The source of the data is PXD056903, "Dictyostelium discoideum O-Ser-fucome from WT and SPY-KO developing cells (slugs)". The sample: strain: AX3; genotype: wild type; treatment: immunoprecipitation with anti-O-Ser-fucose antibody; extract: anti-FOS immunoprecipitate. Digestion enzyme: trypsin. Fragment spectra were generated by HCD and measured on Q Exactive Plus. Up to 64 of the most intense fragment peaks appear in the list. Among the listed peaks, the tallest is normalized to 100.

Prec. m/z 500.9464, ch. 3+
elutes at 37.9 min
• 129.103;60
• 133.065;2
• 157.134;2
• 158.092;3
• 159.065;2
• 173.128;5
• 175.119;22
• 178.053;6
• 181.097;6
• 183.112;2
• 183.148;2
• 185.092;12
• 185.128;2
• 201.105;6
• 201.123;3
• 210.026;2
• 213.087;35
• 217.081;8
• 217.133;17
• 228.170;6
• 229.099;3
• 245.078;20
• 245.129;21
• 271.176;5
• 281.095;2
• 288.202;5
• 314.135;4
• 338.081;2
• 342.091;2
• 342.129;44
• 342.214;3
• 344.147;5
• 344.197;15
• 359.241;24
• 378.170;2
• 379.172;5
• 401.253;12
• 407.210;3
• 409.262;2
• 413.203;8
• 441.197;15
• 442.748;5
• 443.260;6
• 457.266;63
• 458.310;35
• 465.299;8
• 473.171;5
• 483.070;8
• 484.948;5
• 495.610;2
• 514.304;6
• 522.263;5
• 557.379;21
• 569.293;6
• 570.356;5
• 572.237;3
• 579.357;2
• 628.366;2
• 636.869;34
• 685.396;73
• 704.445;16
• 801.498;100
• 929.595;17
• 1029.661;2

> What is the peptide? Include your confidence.
MPDEVKPFVVAIR
Certainty: 0.99
Alternatives: none in contention

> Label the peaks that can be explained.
[(175.12, "y1+"), (288.20, "y2+"), (359.24, "y3+"), (458.31, "y4+"), (557.38, "y5+"), (704.45, "y6+"), (801.50, "y7+"), (401.25, "y7++"), (929.60, "y8+"), (465.30, "y8++"), (579.36, "y10++"), (636.87, "y11++"), (685.40, "y12++"), (457.27, "y12+++"), (229.10, "b2+"), (473.17, "b4+"), (572.24, "b5+"), (522.26, "b9++"), (158.09, "y1-NH3+"), (271.18, "y2-NH3+"), (342.21, "y3-NH3+"), (570.36, "y10-H2O++"), (201.11, "a2+"), (157.13, "internal AI-CO"), (185.09, "internal PD-CO"), (185.13, "internal AI"), (213.09, "internal PD"), (217.08, "internal DE-CO"), (217.13, "internal PF-CO"), (228.17, "internal VK"), (245.08, "internal DE"), (245.13, "internal PF"), (342.13, "internal PDE"), (344.15, "internal DEV"), (344.20, "internal PFV"), (441.20, "internal PDEV"), (514.30, "internal PFVVA"), (569.29, "internal PDEVK")]